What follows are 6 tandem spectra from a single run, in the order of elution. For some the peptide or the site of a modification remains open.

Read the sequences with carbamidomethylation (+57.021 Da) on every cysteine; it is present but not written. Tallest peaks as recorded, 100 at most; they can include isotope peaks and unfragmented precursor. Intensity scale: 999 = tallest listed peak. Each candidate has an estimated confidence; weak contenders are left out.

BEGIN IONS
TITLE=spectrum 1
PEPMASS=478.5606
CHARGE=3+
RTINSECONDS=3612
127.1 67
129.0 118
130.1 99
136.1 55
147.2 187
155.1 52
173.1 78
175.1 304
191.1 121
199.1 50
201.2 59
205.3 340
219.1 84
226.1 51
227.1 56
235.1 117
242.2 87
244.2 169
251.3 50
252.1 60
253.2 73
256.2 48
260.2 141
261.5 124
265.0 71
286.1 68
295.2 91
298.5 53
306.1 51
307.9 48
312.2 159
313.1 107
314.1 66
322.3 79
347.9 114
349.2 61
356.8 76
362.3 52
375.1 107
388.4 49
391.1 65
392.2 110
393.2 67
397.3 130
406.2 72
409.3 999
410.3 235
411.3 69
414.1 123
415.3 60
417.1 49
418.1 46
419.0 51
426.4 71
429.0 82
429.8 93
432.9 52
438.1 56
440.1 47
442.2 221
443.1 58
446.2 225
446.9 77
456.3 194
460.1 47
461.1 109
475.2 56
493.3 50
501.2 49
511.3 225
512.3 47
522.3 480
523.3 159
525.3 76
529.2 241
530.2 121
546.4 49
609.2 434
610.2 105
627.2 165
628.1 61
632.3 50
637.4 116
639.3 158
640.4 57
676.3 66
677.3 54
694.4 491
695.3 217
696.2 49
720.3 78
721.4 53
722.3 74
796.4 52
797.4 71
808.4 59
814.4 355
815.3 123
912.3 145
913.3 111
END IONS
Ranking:
#1 RSS[+79.9663]ESIGDLPHR, 0.90
#2 RSSES[+79.9663]IGDLPHR, 0.05
Positional isomers that this scan does not fully resolve.
Modified residues: phosphorylation on S3 | From protein: Protein STU2 (STU2, P46675) | Residues: 811-822 | Precursor neutral mass: 1432.660 Da
Fragment ions for the first candidate:
129.0 a1
175.1 y1
205.3 y3++
244.2 b2
295.2 y2-NH3
312.2 y2
347.9 y6++
392.2 y3-NH3
409.3 y3
410.3 y3 M+1
442.2 b4-H3PO4
443.1 b4-H3PO4 M+1
446.2 prec-H3PO4+++
522.3 y4
523.3 y4 M+1
529.2 b5-H3PO4
609.2 b5-H2O
627.2 b5
628.1 b5 M+1
637.4 y5
639.3 y11++
694.4 y6
695.3 y6 M+1
722.3 b6-H2O
797.4 b7
814.4 b8-H3PO4
815.3 b8-H3PO4 M+1
912.3 b8

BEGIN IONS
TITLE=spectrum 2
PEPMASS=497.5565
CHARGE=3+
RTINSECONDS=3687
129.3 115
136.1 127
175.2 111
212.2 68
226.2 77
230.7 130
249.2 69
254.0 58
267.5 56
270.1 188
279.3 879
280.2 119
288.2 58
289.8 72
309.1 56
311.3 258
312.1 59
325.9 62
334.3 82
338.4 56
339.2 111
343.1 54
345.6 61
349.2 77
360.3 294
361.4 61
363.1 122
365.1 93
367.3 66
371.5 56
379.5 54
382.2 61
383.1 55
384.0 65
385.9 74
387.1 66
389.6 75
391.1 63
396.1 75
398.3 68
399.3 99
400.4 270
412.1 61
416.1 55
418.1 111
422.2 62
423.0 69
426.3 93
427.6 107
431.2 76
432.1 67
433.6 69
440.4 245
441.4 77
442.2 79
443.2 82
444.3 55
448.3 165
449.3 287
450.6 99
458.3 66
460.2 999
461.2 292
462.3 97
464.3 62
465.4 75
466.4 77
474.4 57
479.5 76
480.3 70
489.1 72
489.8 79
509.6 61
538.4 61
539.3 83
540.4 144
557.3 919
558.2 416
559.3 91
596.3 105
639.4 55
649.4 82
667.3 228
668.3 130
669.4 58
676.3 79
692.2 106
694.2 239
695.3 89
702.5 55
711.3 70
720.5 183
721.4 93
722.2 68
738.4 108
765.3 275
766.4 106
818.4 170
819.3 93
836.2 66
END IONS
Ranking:
#1 RLSTS[+79.9663]S[+79.9663]AAPPTSR, 0.40
#2 RLS[+79.9663]TSS[+79.9663]AAPPTSR, 0.20
#3 RLS[+79.9663]TS[+79.9663]SAAPPTSR, 0.20
#4 RLST[+79.9663]SS[+79.9663]AAPPTSR, 0.10
Positional isomers that this scan does not fully resolve.
From protein: Meiotic sister-chromatid recombination protein 3 (MSC3, Q05812) | Residues: 78-90 | Precursor neutral mass: 1489.648 Da
Fragment ions for the first candidate:
175.2 y1
230.7 y4++
270.1 b2
279.3 y5++
339.2 b3-H2O
363.1 y3
458.3 b4
460.2 y4
461.2 y4 M+1
539.3 y5-H2O
557.3 y5
558.2 y5 M+1
694.2 b6-H3PO4
695.3 b6-H3PO4 M+1
765.3 b7-H3PO4
766.4 b7-H3PO4 M+1
836.2 b8-H3PO4

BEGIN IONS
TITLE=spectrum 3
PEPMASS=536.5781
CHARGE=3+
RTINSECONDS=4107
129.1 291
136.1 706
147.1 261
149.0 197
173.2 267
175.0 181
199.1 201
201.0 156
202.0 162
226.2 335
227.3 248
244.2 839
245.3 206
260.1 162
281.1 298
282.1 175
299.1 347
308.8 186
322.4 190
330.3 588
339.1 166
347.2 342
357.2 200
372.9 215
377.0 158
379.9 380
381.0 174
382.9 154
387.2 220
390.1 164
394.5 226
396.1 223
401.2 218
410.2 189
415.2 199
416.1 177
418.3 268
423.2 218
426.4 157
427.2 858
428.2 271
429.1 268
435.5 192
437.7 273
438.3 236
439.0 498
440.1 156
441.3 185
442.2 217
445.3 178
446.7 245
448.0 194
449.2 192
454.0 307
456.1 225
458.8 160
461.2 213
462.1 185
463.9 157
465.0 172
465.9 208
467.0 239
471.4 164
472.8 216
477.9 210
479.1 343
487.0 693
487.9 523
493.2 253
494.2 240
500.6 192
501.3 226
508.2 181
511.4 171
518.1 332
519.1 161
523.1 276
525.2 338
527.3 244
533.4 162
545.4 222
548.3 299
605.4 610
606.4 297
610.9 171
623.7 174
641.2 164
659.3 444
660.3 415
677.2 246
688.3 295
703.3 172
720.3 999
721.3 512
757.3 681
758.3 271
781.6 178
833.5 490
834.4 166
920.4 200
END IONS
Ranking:
#1 RSS[+79.9663]NYSLDGSNSLK, 0.80
#2 RS[+79.9663]SNYSLDGSNSLK, 0.15
Positional isomers that this scan does not fully resolve.
From protein: Protein phosphatase type 2A regulatory subunit RTS3 (RTS3, P53289) | Residues: 236-249 | Precursor neutral mass: 1606.712 Da
Fragment ions for the first candidate:
136.1 Imm-Y
147.1 y1
226.2 b2-H2O
244.2 b2
260.1 y2
347.2 y3
427.2 b4-H3PO4
428.2 b4-H3PO4 M+1
508.2 b4-NH3
525.2 b4
548.3 y5
605.4 y6
606.4 y6 M+1
688.3 b5
720.3 y7
721.3 y7 M+1
757.3 b6-H2O
833.5 y8
834.4 y8 M+1
920.4 y9

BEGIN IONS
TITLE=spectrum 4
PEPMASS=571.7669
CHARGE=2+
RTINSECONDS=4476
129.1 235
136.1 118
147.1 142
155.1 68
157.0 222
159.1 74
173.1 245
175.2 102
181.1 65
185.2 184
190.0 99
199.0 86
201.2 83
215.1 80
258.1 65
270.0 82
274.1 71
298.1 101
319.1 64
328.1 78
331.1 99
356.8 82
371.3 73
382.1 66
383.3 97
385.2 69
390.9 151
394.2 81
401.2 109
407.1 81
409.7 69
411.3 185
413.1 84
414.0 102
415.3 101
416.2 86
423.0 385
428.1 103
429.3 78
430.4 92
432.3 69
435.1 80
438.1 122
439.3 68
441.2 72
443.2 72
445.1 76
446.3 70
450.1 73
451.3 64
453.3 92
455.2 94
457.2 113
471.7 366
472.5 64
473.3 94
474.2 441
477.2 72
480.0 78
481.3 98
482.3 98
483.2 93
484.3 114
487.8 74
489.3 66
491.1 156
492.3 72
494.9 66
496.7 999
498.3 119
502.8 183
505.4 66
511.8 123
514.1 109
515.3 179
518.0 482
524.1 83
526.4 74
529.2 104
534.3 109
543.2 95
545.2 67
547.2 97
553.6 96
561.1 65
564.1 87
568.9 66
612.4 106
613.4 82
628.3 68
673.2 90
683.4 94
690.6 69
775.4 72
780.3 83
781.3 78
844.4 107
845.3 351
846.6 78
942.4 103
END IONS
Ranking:
#1 ISPSLM[+15.9949]SPS[+79.9663]K, 0.85
#2 ISPSLM[+15.9949]S[+79.9663]PSK, 0.15
Positional isomers that this scan does not fully resolve.
Modified residues: oxidation on M6 and phosphorylation on S9 | From protein: Protein SOK1 (SOK1, P40317) | Residues: 832-841 | Precursor neutral mass: 1141.519 Da
Fragment ions for the first candidate:
129.1 y1-H2O
147.1 y1
173.1 a2
201.2 b2
298.1 b3
385.2 b4
394.2 y3-NH3
411.3 y3
423.0 y8-H3PO4++ or y7++
471.7 y8++
498.3 b5 or y4
515.3 y9++
547.2 y5-H3PO4
844.4 y8-H3PO4
845.3 y7
942.4 y8

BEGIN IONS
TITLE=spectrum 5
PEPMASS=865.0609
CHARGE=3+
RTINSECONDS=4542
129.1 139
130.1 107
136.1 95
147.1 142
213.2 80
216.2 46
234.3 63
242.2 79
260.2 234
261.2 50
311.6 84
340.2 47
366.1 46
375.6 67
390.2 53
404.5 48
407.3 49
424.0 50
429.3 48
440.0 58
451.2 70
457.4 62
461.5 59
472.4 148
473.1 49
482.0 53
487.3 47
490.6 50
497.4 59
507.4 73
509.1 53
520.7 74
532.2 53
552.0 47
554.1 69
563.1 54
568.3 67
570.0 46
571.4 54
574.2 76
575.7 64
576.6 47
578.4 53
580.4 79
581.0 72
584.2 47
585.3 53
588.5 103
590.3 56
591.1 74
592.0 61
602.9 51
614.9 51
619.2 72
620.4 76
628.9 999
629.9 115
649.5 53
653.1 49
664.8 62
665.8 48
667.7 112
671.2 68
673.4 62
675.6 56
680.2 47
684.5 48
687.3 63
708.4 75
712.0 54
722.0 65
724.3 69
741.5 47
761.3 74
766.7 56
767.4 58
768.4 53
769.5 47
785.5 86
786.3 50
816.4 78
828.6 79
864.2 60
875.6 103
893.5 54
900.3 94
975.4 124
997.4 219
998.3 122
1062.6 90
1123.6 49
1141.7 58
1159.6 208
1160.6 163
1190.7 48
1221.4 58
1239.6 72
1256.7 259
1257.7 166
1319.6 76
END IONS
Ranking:
#1 IKS[+79.9663]STSVQSS[+79.9663]ATPPSNTSSNPDIK, 0.15
#2 IKSS[+79.9663]TSVQSS[+79.9663]ATPPSNTSSNPDIK, 0.15
#3 IKSSTS[+79.9663]VQSS[+79.9663]ATPPSNTSSNPDIK, 0.10
#4 IKSST[+79.9663]SVQSS[+79.9663]ATPPSNTSSNPDIK, 0.05
Positional isomers that this scan does not fully resolve.
Precursor neutral mass: 2592.161 Da
Fragment ions for the first candidate:
129.1 y1-H2O
147.1 y1
260.2 y2
407.3 b8-H3PO4++
472.4 y4
570.0 b11-H3PO4++
628.9 y12++
673.4 y6
893.5 b8-H2O
975.4 y9
1062.6 y10
1159.6 y11
1160.6 y11 M+1
1256.7 y12
1257.7 y12 M+1
1319.6 b12-H2O

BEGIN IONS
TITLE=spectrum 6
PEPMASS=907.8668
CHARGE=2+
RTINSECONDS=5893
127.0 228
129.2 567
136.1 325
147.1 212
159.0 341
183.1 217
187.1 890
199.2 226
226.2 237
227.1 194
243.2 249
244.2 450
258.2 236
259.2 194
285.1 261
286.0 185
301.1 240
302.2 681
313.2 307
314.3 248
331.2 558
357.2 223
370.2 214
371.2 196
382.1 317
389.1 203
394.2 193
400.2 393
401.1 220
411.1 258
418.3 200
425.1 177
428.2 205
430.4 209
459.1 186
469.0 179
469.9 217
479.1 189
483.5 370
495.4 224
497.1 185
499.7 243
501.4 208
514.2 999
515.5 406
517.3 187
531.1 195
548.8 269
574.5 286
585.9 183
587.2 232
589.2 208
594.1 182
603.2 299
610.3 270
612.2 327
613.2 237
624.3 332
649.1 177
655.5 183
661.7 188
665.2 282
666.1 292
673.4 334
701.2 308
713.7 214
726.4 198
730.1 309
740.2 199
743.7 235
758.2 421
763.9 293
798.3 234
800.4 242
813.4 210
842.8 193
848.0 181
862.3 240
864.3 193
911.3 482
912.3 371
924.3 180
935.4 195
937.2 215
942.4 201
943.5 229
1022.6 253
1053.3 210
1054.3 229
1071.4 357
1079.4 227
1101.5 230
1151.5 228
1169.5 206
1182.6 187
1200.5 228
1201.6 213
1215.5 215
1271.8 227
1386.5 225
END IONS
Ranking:
#1 GSGEDAEEELWNS[+79.9663]PSK, 0.60
#2 GSGEDAEEELWNSPS[+79.9663]K, 0.35
Positional isomers that this scan does not fully resolve.
From protein: Protein MLP2 (MLP2, P40457) | Residues: 1500-1515 | Precursor neutral mass: 1813.719 Da
Fragment ions for the first candidate:
127.0 b2-H2O
129.2 y1-H2O
147.1 y1
159.0 Imm-W
313.2 b4-H2O or y3-H2O
331.2 y3 or b4
400.2 y4-H3PO4
428.2 b5-H2O
514.2 y5-H3PO4
517.3 b6
612.2 y5
798.3 y6
813.4 y7-H3PO4
911.3 y7
942.4 y8-H3PO4
1071.4 y9-H3PO4
1151.5 y9-H2O
1169.5 y9
1200.5 y10-H3PO4
1201.6 y10-H3PO4 M+1
1386.5 b13-H3PO4 or y12-H3PO4

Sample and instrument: organism=Saccharomyces cerevisiae. Digestion protease: trypsin. The spectra were recorded on Orbitrap Fusion Lumos. Fragment tolerance: 0.5 m/z.